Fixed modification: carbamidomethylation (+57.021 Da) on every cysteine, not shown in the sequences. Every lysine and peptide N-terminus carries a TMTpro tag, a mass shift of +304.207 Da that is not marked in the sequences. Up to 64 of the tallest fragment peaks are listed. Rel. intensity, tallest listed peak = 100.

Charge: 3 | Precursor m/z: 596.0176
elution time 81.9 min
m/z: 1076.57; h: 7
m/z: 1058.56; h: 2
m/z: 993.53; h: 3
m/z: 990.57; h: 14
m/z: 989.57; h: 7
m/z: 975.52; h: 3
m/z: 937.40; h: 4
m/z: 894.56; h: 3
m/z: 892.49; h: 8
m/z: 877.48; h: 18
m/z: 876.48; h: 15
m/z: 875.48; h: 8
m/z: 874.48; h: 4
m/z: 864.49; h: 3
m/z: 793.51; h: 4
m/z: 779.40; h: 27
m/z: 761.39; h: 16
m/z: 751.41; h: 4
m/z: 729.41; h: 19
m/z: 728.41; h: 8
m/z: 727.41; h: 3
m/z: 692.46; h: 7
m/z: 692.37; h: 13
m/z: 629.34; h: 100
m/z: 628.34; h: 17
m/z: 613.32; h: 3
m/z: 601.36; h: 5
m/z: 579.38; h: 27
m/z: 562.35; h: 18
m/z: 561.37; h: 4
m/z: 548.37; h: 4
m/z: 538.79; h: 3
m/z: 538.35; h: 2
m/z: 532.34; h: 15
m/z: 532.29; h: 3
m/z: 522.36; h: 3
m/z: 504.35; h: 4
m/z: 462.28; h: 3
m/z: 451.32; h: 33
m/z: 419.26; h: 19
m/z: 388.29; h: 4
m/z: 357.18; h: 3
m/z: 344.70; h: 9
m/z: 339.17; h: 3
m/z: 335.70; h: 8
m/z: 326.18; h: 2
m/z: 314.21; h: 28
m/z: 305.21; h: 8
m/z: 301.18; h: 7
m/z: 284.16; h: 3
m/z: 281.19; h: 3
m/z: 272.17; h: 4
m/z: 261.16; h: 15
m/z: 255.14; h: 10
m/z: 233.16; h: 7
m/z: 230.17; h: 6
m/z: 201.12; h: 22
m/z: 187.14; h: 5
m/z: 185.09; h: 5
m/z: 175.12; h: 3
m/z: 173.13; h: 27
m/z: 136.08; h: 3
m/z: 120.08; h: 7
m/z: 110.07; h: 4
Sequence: NICSLTTIQK (confident)
Calculated mass: 1785.0316 Da
Intensity explained: 35%
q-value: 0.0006
Protein: WD repeat domain phosphoinositide-interacting protein 2 (Wipi2, Q80W47)
Protein positions: 314-323
Species: Mus musculus
Neutral mass: 1785.031 Da
Residues the ladder does not order: none
Matched peaks: y1 (451.32), y2 (579.38), y3 (692.46), y4 (793.51), y5 (894.56), b1 (419.26), b2 (532.34), b3 (692.37), b4 (779.40), b5 (892.49), b6 (993.53), y2-H2O (561.37), y2-NH3 (562.35), b4-H2O (761.39), b5-H2O (874.48), b6-H2O (975.52), b7-H2O (1076.57), a2 (504.35), a4 (751.41), a5 (864.49), cleaved tag (305.21)

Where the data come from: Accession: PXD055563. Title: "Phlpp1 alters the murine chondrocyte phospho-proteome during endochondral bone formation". Sampled organism(s): Mus musculus. Sample details: material: chondrocytes; extract: total protein (unenriched); fraction: 04. Digestion: trypsin. Recorded on Orbitrap Fusion Lumos.